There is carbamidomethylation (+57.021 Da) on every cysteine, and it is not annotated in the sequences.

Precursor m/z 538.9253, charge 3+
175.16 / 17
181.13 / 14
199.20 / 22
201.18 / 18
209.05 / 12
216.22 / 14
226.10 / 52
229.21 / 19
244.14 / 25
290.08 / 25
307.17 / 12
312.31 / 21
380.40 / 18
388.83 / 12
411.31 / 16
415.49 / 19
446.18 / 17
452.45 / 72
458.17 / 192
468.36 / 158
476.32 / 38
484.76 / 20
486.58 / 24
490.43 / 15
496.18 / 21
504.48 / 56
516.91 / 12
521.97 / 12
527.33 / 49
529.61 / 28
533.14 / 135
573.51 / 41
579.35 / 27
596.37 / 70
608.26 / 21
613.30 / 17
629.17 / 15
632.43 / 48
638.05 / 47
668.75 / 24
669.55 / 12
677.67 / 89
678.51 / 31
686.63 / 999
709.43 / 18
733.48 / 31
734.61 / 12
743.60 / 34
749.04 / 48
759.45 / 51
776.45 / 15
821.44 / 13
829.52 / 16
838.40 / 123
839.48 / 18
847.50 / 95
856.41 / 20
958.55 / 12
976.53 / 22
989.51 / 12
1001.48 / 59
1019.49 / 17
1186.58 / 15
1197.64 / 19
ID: ENPERTEYQGVHR
Probability correct: 99%
Modifications: none
Molecular formula: C67H103N23O24
Precursor mass error: -0.3 ppm
Explained intensity: 68%
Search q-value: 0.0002
Fragment ions: b2-H2O (226.10), b2 (244.14), y2 (312.31), y11³⁺ (458.17), y4 (468.36), y12³⁺ (496.18), parent-H2O³⁺ (533.14), y9²⁺ (573.51), y5-NH3 (579.35), y5 (596.37), b5-H2O (608.26), y10²⁺ (638.05), y11-H2O²⁺ (677.67), y11²⁺ (686.63), y12²⁺ (743.60), y6 (759.45), b7-H2O (838.40), b7-H2O iso1 (839.48), b7 (856.41), b8-H2O (1001.48)

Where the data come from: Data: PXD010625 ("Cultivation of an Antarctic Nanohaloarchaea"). The sample: run type: fraction series; organism: Candidatus Nanohaloarchaeum antarcticus with Halorubrum lacusprofundi (enrichment co-culture); material: cells (whole cell protein extract); extract: SDS-PAGE gel slice, in-gel trypsin digest; fraction: gel slice 52-95 kDa. Digestion of the proteins employed trypsin. Data acquired on Orbitrap Fusion Lumos. MS2 resolution: low (0.5 m/z tolerance).